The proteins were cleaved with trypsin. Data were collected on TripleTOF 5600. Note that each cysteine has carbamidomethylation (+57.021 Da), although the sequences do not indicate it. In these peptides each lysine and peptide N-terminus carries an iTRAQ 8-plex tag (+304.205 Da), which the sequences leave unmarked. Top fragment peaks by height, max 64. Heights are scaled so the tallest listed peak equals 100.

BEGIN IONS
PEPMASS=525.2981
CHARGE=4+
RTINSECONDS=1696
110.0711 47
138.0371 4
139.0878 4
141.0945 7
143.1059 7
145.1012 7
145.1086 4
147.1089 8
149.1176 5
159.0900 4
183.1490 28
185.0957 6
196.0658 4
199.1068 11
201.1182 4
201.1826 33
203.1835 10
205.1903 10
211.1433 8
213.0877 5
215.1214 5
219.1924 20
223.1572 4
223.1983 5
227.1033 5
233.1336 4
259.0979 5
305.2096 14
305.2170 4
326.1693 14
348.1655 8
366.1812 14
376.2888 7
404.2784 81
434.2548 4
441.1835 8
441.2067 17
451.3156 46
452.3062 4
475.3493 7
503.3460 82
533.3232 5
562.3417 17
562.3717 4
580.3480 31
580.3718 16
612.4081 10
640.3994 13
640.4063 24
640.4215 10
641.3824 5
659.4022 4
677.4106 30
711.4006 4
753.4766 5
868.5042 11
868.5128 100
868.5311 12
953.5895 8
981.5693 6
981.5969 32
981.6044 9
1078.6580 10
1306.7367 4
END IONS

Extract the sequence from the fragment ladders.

The uncharged mass of the precursor at m/z 525.2981 (4+) is 2097.163 Da.

y ladder as read from the C-terminus, with water plus a proton (19.018) as the base:
y1 451.3156: +432.2978 = K(+304.21)
y2 580.3718: +129.0562 = E
y3 677.4106: +97.0388 = P
From the end of the y ladder to the whole peptide (MH+): 1420.76 = residues not identified by this step

Series: b; read from: N-terminus; start: a proton (1.007):
b1 404.2784: +403.2711 = V with the terminal +304.21
b2 503.3460: +99.0676 = V
b3 640.4063: +137.0603 = H
b4 753.4766: +113.0703 = L/I
b5 868.5128: +115.0362 = D
b6 981.6044: +113.0916 = L/I
b7 1078.6580: +97.0536 = P

Between the cleavages of b 1078.6580 and y 677.4106, by the precursor mass: 343.11 = residues not identified by this step

The steps fix VVHLDLP[343.11 Da]PEK, where a mass stands for residues that they leave open. I and L are not distinguished.

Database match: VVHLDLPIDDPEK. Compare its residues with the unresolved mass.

343.11 Da is IDD, whose residues add up to 343.138.
Calculated mass 2097.193 Da; observed 2097.163 Da.

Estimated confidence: 99%
Assigned peaks: imm. H (110.0711), internal LP-CO (183.1490), internal PE-CO (199.1068), internal LP (211.1433), internal DP (213.0877), internal PE (227.1033), tag ion (305.2096), internal DLP (326.1693), internal HLD (366.1812), a1 (376.2888), b1 (404.2784), y1 (451.3156), a2 (475.3493), b2 (503.3460), y2-H2O (562.3417), y2 (580.3718), a3 (612.4081), b3 (640.4063), y3-H2O (659.4022), y3 (677.4106), b10++ (711.4006), b4 (753.4766), b5 (868.5128), b6 (981.6044), b7 (1078.6580), b9 (1306.7367)